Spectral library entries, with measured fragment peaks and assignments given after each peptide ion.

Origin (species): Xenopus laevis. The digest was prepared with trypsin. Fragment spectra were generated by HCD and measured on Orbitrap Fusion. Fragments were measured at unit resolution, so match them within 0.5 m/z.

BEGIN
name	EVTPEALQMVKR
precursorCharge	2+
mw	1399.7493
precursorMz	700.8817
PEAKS
productMz 129.21, intensity 0.41
productMz 130.11, intensity 0.12
productMz 136.09, intensity 0.18
productMz 147.08, intensity 0.15
productMz 175.13, intensity 0.27, ann y1
productMz 199.14, intensity 0.17
productMz 201.07, intensity 0.41, ann a2
productMz 211.18, intensity 0.17, ann b2-H2O
productMz 227.06, intensity 0.20
productMz 229.15, intensity 0.30, ann b2
productMz 255.09, intensity 0.23
productMz 262.08, intensity 0.17
productMz 312.18, intensity 0.24, ann b3-H2O
productMz 472.40, intensity 0.24
productMz 504.22, intensity 0.22
productMz 533.24, intensity 0.21, ann y4
productMz 536.44, intensity 1.00, ann y9^2
productMz 575.18, intensity 0.35
productMz 586.38, intensity 0.72
productMz 587.25, intensity 0.37
productMz 661.41, intensity 0.21, ann y5
productMz 667.44, intensity 0.27
productMz 668.28, intensity 0.28
productMz 669.37, intensity 0.66
productMz 683.22, intensity 0.24
productMz 692.41, intensity 0.18
productMz 703.34, intensity 0.25
productMz 704.33, intensity 0.14
productMz 774.39, intensity 0.17, ann y6
productMz 795.25, intensity 0.18
productMz 816.25, intensity 0.25
productMz 845.41, intensity 0.26, ann y7
productMz 846.45, intensity 0.15, ann y7 M+1
productMz 900.56, intensity 0.16
productMz 909.05, intensity 0.69
productMz 909.94, intensity 0.16
productMz 974.64, intensity 0.17, ann y8
productMz 1071.58, intensity 0.70, ann y9
productMz 1072.54, intensity 0.54, ann y9 M+1
productMz 1172.61, intensity 0.14, ann y10
END
Est. probability: 99%

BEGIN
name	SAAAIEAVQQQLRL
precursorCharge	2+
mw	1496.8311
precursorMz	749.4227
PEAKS
productMz 129.16, intensity 0.56
productMz 131.14, intensity 0.23, ann a2
productMz 158.97, intensity 0.43, ann b2
productMz 175.07, intensity 0.35
productMz 185.06, intensity 0.29
productMz 199.18, intensity 0.25
productMz 203.06, intensity 0.19
productMz 227.13, intensity 0.19
productMz 230.10, intensity 0.89, ann b3
productMz 256.13, intensity 0.20
productMz 283.14, intensity 0.30, ann b4-H2O
productMz 288.11, intensity 0.35, ann y2
productMz 301.10, intensity 0.90, ann b4
productMz 322.11, intensity 0.27
productMz 341.16, intensity 0.29
productMz 385.24, intensity 0.20
productMz 414.27, intensity 0.24, ann b5
productMz 517.18, intensity 0.20
productMz 529.24, intensity 0.23, ann y4
productMz 555.28, intensity 0.21
productMz 657.38, intensity 0.30, ann y5
productMz 681.31, intensity 0.35
productMz 785.48, intensity 0.50, ann y6
productMz 786.47, intensity 0.29, ann y6 M+1
productMz 816.88, intensity 0.19
productMz 884.51, intensity 0.43, ann y7
productMz 885.57, intensity 0.34
productMz 886.51, intensity 0.18
productMz 913.39, intensity 0.19
productMz 934.53, intensity 0.28
productMz 955.55, intensity 0.67, ann y8
productMz 956.54, intensity 0.43, ann y8 M+1
productMz 1066.51, intensity 0.19, ann y9-H2O
productMz 1067.47, intensity 0.24, ann y9-NH3
productMz 1084.65, intensity 1.00, ann y9
productMz 1085.55, intensity 0.69, ann y9 M+1
productMz 1086.56, intensity 0.28
productMz 1197.64, intensity 0.49, ann y10
productMz 1198.68, intensity 0.49
productMz 1382.65, intensity 0.27
END
Est. probability: 99%

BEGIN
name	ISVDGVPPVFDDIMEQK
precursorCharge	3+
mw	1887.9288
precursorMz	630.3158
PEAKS
productMz 120.15, intensity 0.76, ann imm F
productMz 129.01, intensity 0.77
productMz 133.14, intensity 0.99
productMz 136.08, intensity 0.77
productMz 147.10, intensity 0.44, ann y1
productMz 159.09, intensity 0.48
productMz 201.16, intensity 0.46, ann b2
productMz 219.13, intensity 0.44
productMz 243.08, intensity 0.47
productMz 258.14, intensity 0.49
productMz 272.21, intensity 0.53, ann a3
productMz 294.11, intensity 0.44
productMz 334.83, intensity 0.58
productMz 341.01, intensity 0.56
productMz 359.09, intensity 0.42
productMz 386.24, intensity 0.26, ann y3-H2O
productMz 440.13, intensity 0.69
productMz 458.23, intensity 0.44
productMz 535.26, intensity 0.43, ann y4
productMz 553.20, intensity 0.34
productMz 554.23, intensity 0.31
productMz 571.30, intensity 0.37, ann b6
productMz 572.40, intensity 0.28
productMz 573.32, intensity 0.26
productMz 611.57, intensity 0.49, ann y10^2
productMz 660.01, intensity 1.00, ann y11^2
productMz 671.23, intensity 0.55
productMz 672.41, intensity 0.65
productMz 746.40, intensity 0.26, ann y6-NH3
productMz 763.31, intensity 0.39, ann y6
productMz 792.46, intensity 0.37
productMz 839.98, intensity 0.27
productMz 878.32, intensity 0.29, ann y7
productMz 879.37, intensity 0.36
productMz 900.08, intensity 0.30
productMz 915.52, intensity 0.37
productMz 1012.55, intensity 0.38
productMz 1025.38, intensity 0.70, ann y8
productMz 1026.46, intensity 0.41, ann y8 M+1
productMz 1222.56, intensity 0.30
END
Est. probability: 99%